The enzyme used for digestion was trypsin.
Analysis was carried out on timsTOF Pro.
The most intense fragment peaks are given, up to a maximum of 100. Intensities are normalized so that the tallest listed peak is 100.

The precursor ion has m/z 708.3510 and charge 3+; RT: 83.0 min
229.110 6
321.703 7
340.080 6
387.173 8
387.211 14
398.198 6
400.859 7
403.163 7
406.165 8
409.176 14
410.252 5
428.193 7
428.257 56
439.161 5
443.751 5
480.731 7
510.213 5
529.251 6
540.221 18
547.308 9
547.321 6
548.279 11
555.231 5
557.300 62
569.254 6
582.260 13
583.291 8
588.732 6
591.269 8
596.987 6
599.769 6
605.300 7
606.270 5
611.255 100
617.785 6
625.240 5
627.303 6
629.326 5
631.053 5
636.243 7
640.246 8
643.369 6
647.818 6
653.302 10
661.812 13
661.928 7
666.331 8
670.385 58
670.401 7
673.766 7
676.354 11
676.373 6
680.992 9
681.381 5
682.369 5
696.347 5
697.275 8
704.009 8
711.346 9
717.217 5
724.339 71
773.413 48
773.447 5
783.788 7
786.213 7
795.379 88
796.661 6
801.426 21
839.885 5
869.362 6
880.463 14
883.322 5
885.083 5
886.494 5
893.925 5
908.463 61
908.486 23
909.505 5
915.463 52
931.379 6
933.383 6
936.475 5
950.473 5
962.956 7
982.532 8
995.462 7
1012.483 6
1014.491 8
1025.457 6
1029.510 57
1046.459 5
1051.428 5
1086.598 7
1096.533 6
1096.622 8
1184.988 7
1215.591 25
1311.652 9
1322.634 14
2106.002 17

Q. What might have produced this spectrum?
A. {"AHAEMAIALWNNMLEPVGR": 0.99}

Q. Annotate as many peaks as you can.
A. 398.198 -> b8^2; 403.163 -> int(AEMA); 409.176 -> b4; 410.252 -> y4-H2O; 428.257 -> y4; 540.221 -> b5; 557.300 -> y5; 611.255 -> b6; 653.302 -> b12-NH3^2; 661.812 -> b12^2; 670.385 -> y6; 696.347 -> a7; 724.339 -> b7; 795.379 -> b8; 801.426 -> y7; 839.885 -> b15-NH3^2; 880.463 -> a9; 908.463 -> b9; 915.463 -> y8; 1012.483 -> y9-NH3; 1029.510 -> y9; 1215.591 -> y10; 1311.652 -> y11-NH3; 1322.634 -> b12